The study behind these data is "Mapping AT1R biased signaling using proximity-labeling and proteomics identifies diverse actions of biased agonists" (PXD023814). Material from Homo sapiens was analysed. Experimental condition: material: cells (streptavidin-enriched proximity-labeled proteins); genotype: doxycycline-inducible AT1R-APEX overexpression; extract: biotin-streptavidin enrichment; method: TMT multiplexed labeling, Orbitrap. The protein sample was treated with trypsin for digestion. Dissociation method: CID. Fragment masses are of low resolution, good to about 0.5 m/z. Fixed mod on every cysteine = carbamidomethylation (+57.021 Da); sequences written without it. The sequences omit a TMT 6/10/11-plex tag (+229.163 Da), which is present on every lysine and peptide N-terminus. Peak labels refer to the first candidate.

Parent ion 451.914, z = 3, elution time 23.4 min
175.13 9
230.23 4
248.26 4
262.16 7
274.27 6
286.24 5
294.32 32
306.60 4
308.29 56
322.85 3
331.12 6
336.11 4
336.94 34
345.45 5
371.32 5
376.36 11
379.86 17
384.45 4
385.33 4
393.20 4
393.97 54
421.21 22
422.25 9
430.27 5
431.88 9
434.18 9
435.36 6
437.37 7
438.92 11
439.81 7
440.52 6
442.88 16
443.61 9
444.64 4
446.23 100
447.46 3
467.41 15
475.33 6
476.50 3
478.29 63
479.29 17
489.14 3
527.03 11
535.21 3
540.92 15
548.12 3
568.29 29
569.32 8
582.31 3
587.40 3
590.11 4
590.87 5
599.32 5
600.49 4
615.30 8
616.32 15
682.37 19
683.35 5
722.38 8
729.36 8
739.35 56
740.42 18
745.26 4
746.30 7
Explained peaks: y1 at 175.13; y2 at 274.27; y3 at 421.21; y4 at 568.29; y5 at 682.37; y6 at 739.35; y7^2+ at 438.92; b1 at 331.12; b2 at 478.29; b3 at 615.30; b3^2+ at 308.29; b4^2+ at 336.94; b5^2+ at 393.97; b6^2+ at 467.41; b7^2+ at 540.92; y6-NH3 at 722.38; a3 at 587.40; prec-H2O^3+ at 446.23; b2 M+1 at 479.29; y4 M+1 at 569.32; y5 M+1 at 683.35; y6 M+1 at 740.42
Possible peptides:
1. TFHGNFFVR	secure
Modified residues: only the fixed ones; Calculated mass: 1352.7192 Da; Share of listed intensity explained: 66%; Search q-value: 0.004; Peptide ends: one end was not made by the enzyme